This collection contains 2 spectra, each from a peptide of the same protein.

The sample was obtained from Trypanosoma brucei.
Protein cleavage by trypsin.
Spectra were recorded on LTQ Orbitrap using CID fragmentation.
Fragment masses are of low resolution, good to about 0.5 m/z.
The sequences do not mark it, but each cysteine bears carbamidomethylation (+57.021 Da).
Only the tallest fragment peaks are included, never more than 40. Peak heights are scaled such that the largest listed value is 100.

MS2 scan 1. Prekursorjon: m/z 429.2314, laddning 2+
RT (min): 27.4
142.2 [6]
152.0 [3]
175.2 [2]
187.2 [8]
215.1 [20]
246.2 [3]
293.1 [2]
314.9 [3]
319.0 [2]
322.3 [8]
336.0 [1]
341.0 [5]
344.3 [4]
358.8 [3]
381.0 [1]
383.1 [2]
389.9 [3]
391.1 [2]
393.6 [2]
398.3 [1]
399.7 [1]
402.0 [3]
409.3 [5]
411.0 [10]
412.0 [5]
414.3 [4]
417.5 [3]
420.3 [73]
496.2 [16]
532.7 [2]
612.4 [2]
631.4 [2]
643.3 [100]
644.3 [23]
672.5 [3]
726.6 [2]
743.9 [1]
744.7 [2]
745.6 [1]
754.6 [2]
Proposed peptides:
1. LTFSYAR	high, 99%
Peaks accounted for: {"y(1)": 175.2, "y(2)": 246.2, "y(3)": 409.3, "y(4)": 496.2, "y(5)": 643.3, "y(5)^2+": 322.3, "b(2)": 215.1, "b(5)": 612.4, "b(3)-18": 344.3, "a(2)": 187.2, "p-18^2+": 420.3, "y(5) iso1": 644.3}

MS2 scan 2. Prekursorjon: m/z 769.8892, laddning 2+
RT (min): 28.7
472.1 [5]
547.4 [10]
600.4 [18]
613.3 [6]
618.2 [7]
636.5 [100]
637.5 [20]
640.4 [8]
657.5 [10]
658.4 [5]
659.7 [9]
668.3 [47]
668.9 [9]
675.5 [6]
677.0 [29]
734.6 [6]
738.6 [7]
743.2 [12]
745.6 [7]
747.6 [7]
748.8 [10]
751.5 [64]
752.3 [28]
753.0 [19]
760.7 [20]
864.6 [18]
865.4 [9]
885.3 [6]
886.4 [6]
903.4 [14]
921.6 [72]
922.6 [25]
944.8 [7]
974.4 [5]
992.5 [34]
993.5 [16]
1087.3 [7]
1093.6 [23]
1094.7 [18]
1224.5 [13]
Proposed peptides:
1. GEQMTAGLDGYIKR	high, 99%
Peaks accounted for: {"y(5)": 636.5, "y(6)": 751.5, "y(7)": 864.6, "y(8)": 921.6, "y(9)": 992.5, "y(10)": 1093.6, "y(11)": 1224.5, "y(12)^2+": 677.0, "b(6)": 618.2, "b(7)": 675.5, "b(9)": 903.4, "y(6)-17": 734.6, "y(9)-18": 974.4, "b(6)-18": 600.4, "b(7)-18": 657.5, "b(9)-18": 885.3, "b(9)-17": 886.4, "b(5) or y(10)^2+": 547.4, "p-18^2+": 760.7, "y(5) iso1": 637.5, "b(7)-18 iso1": 658.4, "y(6) iso1": 752.3, "y(7) iso1": 865.4, "y(8) iso1": 922.6, "y(9) iso1": 993.5, "y(10) iso1": 1094.7}

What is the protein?
Fructose-bisphosphate aldolase, glycosomal (ALD, P07752).

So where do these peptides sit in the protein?
GEQMTAGLDGYIKR (131-144), LTFSYAR (308-314).

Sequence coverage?
6% of the sequence (21 out of 372 residues).